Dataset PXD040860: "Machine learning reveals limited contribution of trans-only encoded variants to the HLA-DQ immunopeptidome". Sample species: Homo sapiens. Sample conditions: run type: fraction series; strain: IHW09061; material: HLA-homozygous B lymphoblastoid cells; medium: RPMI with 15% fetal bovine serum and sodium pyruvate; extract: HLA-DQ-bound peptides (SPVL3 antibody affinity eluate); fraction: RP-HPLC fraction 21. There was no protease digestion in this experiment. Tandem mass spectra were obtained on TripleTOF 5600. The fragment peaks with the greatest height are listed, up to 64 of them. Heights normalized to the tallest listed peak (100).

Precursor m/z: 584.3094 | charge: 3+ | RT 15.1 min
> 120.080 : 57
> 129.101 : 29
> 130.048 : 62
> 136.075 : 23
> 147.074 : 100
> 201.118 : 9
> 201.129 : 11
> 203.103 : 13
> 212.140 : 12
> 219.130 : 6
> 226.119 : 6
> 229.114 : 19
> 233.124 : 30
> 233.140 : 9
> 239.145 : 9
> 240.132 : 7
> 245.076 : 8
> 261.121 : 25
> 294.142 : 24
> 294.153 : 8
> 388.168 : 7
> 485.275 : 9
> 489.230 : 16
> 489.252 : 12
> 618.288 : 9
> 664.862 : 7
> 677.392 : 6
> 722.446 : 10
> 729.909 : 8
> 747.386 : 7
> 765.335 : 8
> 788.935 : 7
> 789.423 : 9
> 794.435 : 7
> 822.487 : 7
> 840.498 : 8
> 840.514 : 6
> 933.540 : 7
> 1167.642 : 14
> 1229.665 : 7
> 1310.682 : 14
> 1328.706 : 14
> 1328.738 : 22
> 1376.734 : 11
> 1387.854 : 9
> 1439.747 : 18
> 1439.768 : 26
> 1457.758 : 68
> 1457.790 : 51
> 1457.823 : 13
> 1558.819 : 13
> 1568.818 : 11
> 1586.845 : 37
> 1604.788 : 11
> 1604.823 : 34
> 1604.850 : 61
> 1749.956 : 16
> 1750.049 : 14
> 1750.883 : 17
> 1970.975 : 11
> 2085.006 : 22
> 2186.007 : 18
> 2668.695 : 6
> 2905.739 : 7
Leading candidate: EVKQKVQPYLDEFQ
Reliability: 90%
Elemental formula: C80H123N19O25
Error: +7.2 ppm
Cleavages seen: 6 of 13
Source protein: Apolipoprotein A-I (APOA1, P15497)
Protein positions: 115-128
Precursor neutral mass: 1749.906 Da
Peak annotations: 147.074: y1+, 294.142: y2+, 229.114: b2+, 485.275: b4+, 840.498: b7+, 1328.706: b11+, 664.862: b11++, 1457.758: b12+, 1604.823: b13+, 130.048: y1-NH3+, 822.487: b7-H2O+, 1310.682: b11-H2O+, 1439.747: b12-H2O+, 1586.845: b13-H2O+, 201.118: a2+, 1750.883: p+, 226.119: internal QP, 233.124: internal PY-CO, 245.076: internal DE, 261.121: internal PY, 489.230: internal PYLD, 765.335: internal PYLDEF, 120.080: imm. F, 136.075: imm. Y